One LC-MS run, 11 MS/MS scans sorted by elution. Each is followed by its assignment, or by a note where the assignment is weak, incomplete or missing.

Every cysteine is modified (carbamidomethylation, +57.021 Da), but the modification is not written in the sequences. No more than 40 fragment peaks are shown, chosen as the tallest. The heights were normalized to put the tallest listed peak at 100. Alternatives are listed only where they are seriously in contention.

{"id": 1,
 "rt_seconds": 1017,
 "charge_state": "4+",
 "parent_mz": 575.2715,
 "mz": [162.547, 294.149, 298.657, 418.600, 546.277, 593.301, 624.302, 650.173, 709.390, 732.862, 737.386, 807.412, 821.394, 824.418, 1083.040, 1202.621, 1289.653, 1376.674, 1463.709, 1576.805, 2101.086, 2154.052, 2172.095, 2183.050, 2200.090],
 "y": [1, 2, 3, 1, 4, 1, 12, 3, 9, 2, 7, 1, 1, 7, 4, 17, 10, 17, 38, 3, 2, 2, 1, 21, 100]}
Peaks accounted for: y5 2+ 294.15, y7 +PH 821.39, y10 +PQR 1202.62, y11 +S 1289.65, y12 +S 1376.67, y13 +S 1463.71, y14 +L 1576.81, y10-NH3 2+ 593.30, b6-H3PO4 624.30, b7-H3PO4 737.39, b8-H3PO4 824.42, b15-H3PO4 2+ 807.41
Candidate sequences:
1. GS(ph)FRGHLSSSPQRPHHSSTR	90%
Matched intensity: 43%
Source protein: Myelin basic protein (mbpa, A0A6P6RKG4)
Order not shown by the fragments: G1-H6, P11-R13, P14-H15, H16-R20

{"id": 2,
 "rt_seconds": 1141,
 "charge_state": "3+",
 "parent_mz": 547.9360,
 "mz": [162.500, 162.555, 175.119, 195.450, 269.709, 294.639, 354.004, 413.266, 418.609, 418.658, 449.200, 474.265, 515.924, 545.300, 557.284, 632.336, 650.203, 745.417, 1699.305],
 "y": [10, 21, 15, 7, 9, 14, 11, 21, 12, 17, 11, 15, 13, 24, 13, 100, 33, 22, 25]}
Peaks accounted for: y1 +R 175.12, y4 +AVE 474.27, y5 +A 545.30, y6 +S 632.34, y7 +I 745.42, b3 +RKQ 413.27, b7 2+ 449.20
Candidate sequences:
1. RKQS(ph)STEISAAVER	40%
2. RKQSS(ph)TEISAAVER	35%
3. RKQSST(ph)EISAAVER	10%

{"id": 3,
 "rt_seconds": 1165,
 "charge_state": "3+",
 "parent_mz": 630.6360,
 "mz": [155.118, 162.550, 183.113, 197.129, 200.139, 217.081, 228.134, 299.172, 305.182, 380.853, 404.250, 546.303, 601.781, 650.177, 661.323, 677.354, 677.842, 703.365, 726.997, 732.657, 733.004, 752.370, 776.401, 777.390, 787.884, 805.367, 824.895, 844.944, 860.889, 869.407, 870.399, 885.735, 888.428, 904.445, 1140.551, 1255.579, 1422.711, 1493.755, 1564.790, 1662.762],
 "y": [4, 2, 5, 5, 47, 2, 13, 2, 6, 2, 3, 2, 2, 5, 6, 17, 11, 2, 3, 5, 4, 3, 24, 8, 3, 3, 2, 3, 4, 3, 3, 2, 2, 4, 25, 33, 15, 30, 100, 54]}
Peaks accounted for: y3 +SAK 305.18, y4 +V 404.25, y8 776.40, y9 +Q 904.45, y13 2+ 677.35, y16 +AAS(ph) 1662.76, y17 2+ +I 888.43, b2 +NI 228.13, b3 +A 299.17, y7-H2O 661.32, y14-H3PO4 1422.71, y15-H3PO4 1493.76, y16-H3PO4 1564.79, b16-H3PO4 2+ 787.88, a2 200.14
Candidate sequences:
1. NIAAS(ph)PSHKQPGSMVSAK	99%
Matched intensity: 69%
Source protein: Mucin-19-like isoform X1 (LOC113098193, A0A6P6PEU5)
Order not shown by the fragments: A4-S5, P6-K9, P11-M14, S16-K18

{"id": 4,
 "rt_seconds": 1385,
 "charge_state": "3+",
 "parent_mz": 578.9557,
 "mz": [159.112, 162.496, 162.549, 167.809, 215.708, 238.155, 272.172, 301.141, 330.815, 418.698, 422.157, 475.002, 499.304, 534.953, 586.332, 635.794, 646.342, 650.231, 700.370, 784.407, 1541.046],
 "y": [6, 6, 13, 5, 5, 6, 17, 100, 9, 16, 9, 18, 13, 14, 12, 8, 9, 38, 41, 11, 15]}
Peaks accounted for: y2 +PR 272.17, y4 +NI 499.30, y5 +S 586.33, y6 +N 700.37, y7-NH3 784.41
Candidate sequences:
1. KLTHS(ph)SSLTNSNIPR	25%
2. KLTHSS(ph)SLTNSNIPR	25%
3. KLTHSSS(ph)LTNSNIPR	20%
4. KLT(ph)HSSSLTNSNIPR	10%
Source protein: Phosphodiesterase (LOC113069851, A0A6P6MPU1)

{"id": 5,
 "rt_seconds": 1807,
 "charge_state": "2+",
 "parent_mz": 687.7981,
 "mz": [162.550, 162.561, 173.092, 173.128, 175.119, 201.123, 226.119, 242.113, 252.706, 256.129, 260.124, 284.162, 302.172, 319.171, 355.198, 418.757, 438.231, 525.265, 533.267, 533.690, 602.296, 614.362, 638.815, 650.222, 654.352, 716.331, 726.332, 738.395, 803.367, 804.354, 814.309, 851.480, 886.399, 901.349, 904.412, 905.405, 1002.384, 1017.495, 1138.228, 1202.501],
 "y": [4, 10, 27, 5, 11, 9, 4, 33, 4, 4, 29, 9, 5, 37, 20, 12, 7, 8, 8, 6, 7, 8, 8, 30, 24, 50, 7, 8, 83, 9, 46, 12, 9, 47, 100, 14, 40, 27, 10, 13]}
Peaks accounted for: y1 +R 175.12, y3 +GS 319.17, y5 +VD 533.27, y8 +GGS(ph) 814.31, y9 +S 901.35, y10 +T 1002.38, y12 +SL 1202.50, b2 +TA 173.09, b3 +S 260.12, y6-H3PO4 602.30, y8-H3PO4 716.33, y9-H3PO4 803.37, y10-H3PO4 904.41, y11-H3PO4 1017.50, b3-H2O 242.11, b4-H2O 355.20, parent-H3PO4 2+ 638.82, internal-SL-CO 173.13, internal-SL 201.12, internal-SLT-H2O 284.16, internal-SLT 302.17
Candidate sequences:
1. TASLTSGGS(ph)VDGSR	99%
Matched intensity: 76%
Order not shown by the fragments: T1-A2, G7-S9, V10-D11, G12-S13

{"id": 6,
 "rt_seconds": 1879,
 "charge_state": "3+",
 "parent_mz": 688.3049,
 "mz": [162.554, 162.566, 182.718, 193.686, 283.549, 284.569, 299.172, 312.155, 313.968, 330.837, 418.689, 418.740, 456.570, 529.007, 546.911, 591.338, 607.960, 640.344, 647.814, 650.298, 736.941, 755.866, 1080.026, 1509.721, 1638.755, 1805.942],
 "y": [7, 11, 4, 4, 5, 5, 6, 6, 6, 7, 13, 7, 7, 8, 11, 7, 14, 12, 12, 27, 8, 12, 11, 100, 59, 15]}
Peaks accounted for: y11 2+ 647.81, y13 +SQ 1509.72, y14 +E 1638.76
Candidate sequences:
1. S(ph)GSLESQSQLLHSHCANK	30%
2. SGS(ph)LESQSQLLHSHCANK	15%
3. SGSLES(ph)QSQLLHSHCANK	10%

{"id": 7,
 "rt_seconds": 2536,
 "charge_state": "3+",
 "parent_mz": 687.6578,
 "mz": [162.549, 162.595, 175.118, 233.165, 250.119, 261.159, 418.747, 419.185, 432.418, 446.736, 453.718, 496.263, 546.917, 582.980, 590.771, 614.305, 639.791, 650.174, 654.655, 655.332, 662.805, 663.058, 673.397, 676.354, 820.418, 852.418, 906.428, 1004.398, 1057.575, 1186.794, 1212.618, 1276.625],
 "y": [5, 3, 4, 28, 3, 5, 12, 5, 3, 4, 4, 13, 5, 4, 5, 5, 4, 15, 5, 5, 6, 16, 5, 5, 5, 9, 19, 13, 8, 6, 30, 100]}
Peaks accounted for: y1 +R 175.12, y4 +PSH 496.26, y8 1004.40, b2 +FI 261.16, b6 673.40, b10 1057.58, y6-CH4SO 676.35, y8-H3PO4 906.43, y8-H3PO4 2+ 453.72, a2 233.17
Candidate sequences:
1. FILGKNPSEAPS(ph)PM(ox)PSHR	90%
Matched intensity: 29%
Order not shown by the fragments: F1-I2, L3-N6, P7-A10, P11-M14, P15-H17

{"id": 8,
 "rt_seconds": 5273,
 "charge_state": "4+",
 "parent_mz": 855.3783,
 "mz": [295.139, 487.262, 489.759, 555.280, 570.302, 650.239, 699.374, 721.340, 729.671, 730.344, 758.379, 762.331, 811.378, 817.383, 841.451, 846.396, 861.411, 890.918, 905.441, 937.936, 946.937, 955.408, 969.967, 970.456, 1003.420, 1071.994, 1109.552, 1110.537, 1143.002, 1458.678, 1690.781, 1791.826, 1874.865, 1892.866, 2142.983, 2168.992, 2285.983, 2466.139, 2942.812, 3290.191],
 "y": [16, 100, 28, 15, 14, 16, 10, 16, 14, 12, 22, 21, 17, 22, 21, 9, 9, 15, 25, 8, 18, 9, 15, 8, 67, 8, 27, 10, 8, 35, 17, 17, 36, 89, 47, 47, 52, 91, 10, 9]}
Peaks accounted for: y5 487.26, y9 1003.42, b6 699.37, b8 +AA 841.45, b9 2+ +H 489.76, b10 +M 1109.55, b10 2+ 555.28, b13 +PHD 1458.68, b14 2+ +Y 811.38, y6-H3PO4 570.30, y8-H3PO4 758.38, y9-H3PO4 905.44, b13-NH3 2+ 721.34, b15-H2O 1690.78, b16-H2O 1791.83, b17-H3PO4 1892.87, b17-H3PO4 2+ 946.94, b21-NH3 2285.98, b21-H2O 2+ 1143.00
Candidate sequences:
1. RVTINDAAHMPHDYSTT(ph)PGGTLFSTT(ph)PGGTR	40%
2. RVTINDAAHMPHDYS(ph)TTPGGTLFSTT(ph)PGGTR	30%
3. RVTINDAAHMPHDYST(ph)TPGGTLFSTT(ph)PGGTR	5%

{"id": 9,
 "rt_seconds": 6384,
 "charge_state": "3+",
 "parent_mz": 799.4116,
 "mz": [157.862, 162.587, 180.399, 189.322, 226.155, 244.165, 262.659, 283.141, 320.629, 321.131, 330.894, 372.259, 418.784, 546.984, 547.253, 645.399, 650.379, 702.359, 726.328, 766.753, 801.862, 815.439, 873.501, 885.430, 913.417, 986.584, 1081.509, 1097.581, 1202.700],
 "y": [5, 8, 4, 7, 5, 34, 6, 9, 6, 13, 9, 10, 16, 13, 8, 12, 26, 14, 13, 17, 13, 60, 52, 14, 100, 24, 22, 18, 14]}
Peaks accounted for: y2 +PK 244.17, y3 +K 372.26, y8 873.50, y9 +L 986.58, b7 913.42, b9 +PA 1081.51, y2-H2O 226.16, b6-H3PO4 702.36, b7-H3PO4 815.44, b10-H3PO4 1097.58, parent-H3PO4 3+ 766.75, internal-PAN 283.14
Candidate sequences:
1. SRLS(ph)FELPANSQLDLSSVKPK	55%
2. S(ph)RLSFELPANSQLDLSSVKPK	35%
Source protein: NHS-like protein 2 isoform X1 (LOC113106280, A0A6P6PQH4)

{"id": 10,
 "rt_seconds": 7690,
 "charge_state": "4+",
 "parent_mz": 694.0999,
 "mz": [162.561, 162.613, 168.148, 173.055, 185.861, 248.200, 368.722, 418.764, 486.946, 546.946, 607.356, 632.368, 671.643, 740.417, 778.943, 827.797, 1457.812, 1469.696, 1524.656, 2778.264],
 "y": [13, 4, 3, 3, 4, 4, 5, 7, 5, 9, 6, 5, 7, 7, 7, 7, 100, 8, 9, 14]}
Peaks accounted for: y11 2+ 607.36, y13 +PF 1457.81, y14 2+ +V 778.94, b2 +DG 173.06
Candidate sequences:
1. DGASGAHFS(ph)PPLVPFQSSSLRPAVLR	45%
2. DGAS(ph)GAHFSPPLVPFQSSSLRPAVLR	10%

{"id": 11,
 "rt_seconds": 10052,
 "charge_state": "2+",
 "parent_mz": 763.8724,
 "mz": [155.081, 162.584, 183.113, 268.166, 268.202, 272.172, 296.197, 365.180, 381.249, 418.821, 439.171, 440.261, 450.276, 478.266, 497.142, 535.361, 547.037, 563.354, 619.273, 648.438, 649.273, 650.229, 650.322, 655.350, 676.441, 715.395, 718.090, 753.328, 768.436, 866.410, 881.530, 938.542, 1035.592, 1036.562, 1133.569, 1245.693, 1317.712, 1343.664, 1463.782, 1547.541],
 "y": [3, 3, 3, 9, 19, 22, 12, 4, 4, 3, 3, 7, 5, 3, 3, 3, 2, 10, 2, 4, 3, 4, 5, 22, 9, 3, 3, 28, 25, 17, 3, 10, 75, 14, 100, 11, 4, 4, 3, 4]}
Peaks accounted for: y2 +PR 272.17, y3 +S(ph) 439.17, y6 +SQV 753.33, y7 +L 866.41, y10 +PGL 1133.57, y4-H3PO4 440.26, y5-NH3 649.27, y6-H3PO4 655.35, y7-H3PO4 768.44, y9-H3PO4 938.54, y10-H3PO4 1035.59, b2-H3PO4 183.11, b3-H3PO4 296.20, b5-H3PO4 450.28, b6-H3PO4 563.35, b7-H3PO4 676.44, internal-PG 155.08, internal-LPG 268.17, internal-LPGL 381.25
Candidate sequences:
1. LS(ph)LPGLLSQVS(ph)PR	99%
Matched intensity: 78%
Source protein: Alsin isoform X4 (als2b, A0A6P6KCS7)
Order not shown by the fragments: L1-L3, P4-L6, S8-V10, P12-R13

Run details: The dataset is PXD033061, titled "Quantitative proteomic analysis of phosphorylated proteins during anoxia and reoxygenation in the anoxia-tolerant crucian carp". The sample derives from Carassius carassius. Sample details: material: brain; extract: phosphopeptides (TiO2 enrichment). The proteins had been digested by trypsin. What were the spectra measured on? Q Exactive.